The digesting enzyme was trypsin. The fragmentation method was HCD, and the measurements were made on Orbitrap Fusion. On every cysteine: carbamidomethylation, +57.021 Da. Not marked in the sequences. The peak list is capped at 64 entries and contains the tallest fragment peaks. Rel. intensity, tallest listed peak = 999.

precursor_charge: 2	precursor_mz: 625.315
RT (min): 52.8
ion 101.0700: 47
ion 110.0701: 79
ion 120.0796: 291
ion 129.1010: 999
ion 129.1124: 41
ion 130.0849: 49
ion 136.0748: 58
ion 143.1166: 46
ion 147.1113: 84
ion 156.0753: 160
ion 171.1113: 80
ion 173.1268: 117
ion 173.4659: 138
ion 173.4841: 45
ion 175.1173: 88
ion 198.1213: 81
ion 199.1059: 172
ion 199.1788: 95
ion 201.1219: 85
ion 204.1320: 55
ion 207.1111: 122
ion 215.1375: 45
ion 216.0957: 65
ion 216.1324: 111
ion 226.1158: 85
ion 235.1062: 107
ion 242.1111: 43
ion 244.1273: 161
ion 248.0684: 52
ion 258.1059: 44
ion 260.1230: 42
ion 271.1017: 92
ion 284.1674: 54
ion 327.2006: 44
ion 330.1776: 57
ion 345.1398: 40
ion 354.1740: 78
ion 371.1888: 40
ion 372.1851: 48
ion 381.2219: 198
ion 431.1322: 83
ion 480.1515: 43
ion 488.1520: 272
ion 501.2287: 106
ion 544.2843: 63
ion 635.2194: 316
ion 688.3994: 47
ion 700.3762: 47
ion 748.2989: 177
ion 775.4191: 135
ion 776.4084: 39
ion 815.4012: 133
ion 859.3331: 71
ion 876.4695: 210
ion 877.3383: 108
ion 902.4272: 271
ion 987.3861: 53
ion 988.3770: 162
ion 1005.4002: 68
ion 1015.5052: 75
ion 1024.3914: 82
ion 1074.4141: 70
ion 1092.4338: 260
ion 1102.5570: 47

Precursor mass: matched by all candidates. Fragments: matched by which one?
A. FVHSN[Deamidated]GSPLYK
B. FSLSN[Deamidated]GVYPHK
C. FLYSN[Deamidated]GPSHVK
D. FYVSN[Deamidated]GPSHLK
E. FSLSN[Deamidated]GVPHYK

It is B, FSLSN[Deamidated]GVYPHK.

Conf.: 0.99
Fragment matches: immonium H 110.0701; immonium F 120.0796; y1-H2O 129.1010; y1-NH3 130.0849; immonium Y 136.0748; y1 147.1113; a2 207.1111; b2 235.1062; y2 284.1674; b3-H2O 330.1776; y3 381.2219; y4 544.2843; y6 700.3762; y7 815.4012; y8 902.4272; y9 1015.5052; y10 1102.5570